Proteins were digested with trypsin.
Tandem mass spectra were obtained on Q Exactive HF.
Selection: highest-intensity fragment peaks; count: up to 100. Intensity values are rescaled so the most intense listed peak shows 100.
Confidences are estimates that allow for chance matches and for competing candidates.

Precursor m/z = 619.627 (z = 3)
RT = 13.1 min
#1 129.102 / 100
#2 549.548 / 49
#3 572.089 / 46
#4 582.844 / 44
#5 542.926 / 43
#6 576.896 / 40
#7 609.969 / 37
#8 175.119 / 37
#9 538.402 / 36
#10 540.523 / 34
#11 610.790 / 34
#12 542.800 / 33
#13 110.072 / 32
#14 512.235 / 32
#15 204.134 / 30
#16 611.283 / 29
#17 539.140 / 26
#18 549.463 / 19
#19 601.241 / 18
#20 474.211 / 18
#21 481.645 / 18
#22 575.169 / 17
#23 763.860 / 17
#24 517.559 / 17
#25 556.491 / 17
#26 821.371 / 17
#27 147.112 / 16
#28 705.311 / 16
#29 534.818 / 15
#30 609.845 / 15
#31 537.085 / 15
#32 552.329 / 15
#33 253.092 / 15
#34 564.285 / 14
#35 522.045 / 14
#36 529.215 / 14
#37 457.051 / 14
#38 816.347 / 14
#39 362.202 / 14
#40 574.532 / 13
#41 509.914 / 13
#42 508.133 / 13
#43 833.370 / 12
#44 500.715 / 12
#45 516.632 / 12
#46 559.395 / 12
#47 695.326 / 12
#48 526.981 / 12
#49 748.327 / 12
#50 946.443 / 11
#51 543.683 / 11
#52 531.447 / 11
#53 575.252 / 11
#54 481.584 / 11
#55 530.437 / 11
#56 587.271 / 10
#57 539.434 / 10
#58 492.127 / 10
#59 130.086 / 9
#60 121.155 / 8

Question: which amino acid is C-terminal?
Lysine (K)

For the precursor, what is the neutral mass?
1855.859 Da; that is (m/z − 1.00728) times 3.

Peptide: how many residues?
The peptide has 17 residues.

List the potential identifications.
SKDHAEDKLQNNDSAGK
Certainty: 99%
Alternative assignments: none

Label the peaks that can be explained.
H immonium = 110.072; y1-H2O = 129.102; y1-NH3 = 130.086; y1 = 147.112; y2 = 204.134; y4 = 362.202; y13(2+) = 695.326; y7 = 705.311; b13(2+) = 748.327; y14(2+) = 763.860; y8-NH3 = 816.347; y15(2+) = 821.371; y8 = 833.370; y9 = 946.443